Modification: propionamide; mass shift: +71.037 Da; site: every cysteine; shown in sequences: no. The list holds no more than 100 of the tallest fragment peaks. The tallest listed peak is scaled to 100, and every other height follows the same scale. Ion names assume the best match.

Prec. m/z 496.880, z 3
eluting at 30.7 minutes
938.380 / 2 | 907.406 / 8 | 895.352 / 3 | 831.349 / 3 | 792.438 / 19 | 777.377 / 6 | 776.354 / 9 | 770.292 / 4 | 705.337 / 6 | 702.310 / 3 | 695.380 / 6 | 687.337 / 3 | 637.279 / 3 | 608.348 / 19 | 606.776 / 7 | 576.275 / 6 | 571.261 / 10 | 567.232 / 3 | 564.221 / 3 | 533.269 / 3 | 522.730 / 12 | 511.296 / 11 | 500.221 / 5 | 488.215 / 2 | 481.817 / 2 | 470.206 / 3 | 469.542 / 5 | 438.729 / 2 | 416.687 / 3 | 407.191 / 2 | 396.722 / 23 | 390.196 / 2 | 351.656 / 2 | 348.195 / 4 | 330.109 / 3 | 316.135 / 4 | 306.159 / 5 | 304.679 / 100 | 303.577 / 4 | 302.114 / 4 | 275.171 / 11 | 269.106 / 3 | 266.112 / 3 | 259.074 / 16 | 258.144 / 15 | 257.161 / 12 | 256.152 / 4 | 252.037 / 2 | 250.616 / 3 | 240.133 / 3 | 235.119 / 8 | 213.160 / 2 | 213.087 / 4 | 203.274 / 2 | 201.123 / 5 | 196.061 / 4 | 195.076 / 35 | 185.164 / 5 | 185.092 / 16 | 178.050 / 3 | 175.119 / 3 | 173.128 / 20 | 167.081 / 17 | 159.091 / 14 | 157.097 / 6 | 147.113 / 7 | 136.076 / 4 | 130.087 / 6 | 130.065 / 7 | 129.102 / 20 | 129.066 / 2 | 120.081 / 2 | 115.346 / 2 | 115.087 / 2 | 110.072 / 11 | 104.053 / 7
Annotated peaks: 129.102: y1-H2O, 259.074: b2-H2O, 258.144: y2-NH3, 159.091: imm. W, 522.730: y8²⁺, 257.161: y2-H2O, 110.072: imm. H, 275.171: y2, 571.261: y9²⁺, 776.354: y6, 907.406: y7, 147.113: y1, 104.053: imm. M, 606.776: y10²⁺, 576.275: y4, 130.087: y1-NH3, 213.087: b2-CH4SO, 330.109: b3-H2O, 564.221: b5-H2O, 895.352: b8-H2O, 390.196: y3
Rank 1: EM[Oxidation]APHMAEWDQK (near certain, 99%)
Chemical formula: C63H93N17O21S2
Matched intensity: 31%
Bond coverage: 9 of 11
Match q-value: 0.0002
Organism: Bos taurus
Looks chimeric with: SLPSPPAPAR/2 at m/z 496.78, with 175.119: y1, 201.123: b2, 511.296: y5, 608.348: y6, 695.380: y7, 792.438: y8

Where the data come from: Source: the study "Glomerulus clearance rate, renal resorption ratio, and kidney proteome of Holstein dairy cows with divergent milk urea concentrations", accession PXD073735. The sample was obtained from Bos taurus. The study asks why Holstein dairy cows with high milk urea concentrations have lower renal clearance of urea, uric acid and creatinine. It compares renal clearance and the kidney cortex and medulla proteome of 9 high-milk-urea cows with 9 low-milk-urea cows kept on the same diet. Sample details: strain: German Holstein; material: kidney cortex and medulla; medium: total mixed ration, 15% crude protein. Proteins were digested with trypsin. Source instrument: Q Exactive HF.